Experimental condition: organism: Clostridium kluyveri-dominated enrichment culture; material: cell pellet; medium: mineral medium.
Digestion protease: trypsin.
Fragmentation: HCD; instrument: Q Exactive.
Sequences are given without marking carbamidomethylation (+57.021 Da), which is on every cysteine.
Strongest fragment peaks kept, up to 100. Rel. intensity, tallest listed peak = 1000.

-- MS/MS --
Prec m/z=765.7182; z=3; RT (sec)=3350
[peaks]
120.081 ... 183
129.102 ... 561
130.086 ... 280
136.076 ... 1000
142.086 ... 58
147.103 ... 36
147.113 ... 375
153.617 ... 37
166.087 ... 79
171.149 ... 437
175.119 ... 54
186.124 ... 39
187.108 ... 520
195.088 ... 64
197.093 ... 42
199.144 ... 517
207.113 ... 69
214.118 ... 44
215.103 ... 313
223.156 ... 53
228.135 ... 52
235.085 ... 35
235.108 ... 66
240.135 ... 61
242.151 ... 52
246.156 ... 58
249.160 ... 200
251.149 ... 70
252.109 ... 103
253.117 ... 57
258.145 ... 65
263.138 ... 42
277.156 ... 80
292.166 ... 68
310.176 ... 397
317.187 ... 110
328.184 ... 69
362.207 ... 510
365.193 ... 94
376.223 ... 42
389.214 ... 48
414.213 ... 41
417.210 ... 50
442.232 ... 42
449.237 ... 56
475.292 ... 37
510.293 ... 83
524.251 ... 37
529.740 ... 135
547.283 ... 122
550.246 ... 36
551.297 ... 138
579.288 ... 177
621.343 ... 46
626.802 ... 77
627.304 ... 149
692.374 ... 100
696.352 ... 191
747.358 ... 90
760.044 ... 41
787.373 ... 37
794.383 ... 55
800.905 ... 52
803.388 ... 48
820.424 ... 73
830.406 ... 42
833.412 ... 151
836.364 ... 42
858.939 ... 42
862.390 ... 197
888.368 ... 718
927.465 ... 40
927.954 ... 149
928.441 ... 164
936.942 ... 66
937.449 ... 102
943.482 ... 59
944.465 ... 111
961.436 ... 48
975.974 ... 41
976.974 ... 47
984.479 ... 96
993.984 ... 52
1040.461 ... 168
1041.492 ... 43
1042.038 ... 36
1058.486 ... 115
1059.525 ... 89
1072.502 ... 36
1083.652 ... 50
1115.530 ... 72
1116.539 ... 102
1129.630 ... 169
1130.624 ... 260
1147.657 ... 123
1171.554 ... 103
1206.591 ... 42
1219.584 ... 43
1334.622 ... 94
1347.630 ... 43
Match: N(deam)VLNHIQKEEQQHGESIYK, probability 0.95
Modifications: deamidation on N1; Mass error: +1.6 ppm; Share of listed intensity explained: 45%; Bond coverage: 14 of 18; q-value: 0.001; Observed mass: 2294.133 Da; Residues whose order the peaks leave open: N1-V2, G14-E15
Interpreted peaks:
y1: 147.11
y2: 310.18
y4: 510.29
y6: 696.35
y7: 833.41
y7^2: 417.21
y11: 1347.63
y14^2: 858.94
y15^2: 927.47
y16^2: 984.48
b2: 215.10
b3: 328.18
b4: 442.23
b5: 579.29
b6: 692.37
b7: 820.42
b10: 1206.59
b16^2: 936.94
y1-H2O: 129.10
y1-NH3: 130.09
y2-H2O: 292.17
y8-NH3: 944.47
y9-NH3: 1072.50
y16-NH3^2: 975.97
b2-H2O: 197.09
b16-H2O^2: 927.95
b16-NH3^2: 928.44
a2: 187.11
a5: 551.30
prec-NH3^3: 760.04
int(LNH): 365.19
imm(Y): 136.08
b16^2 13C: 937.45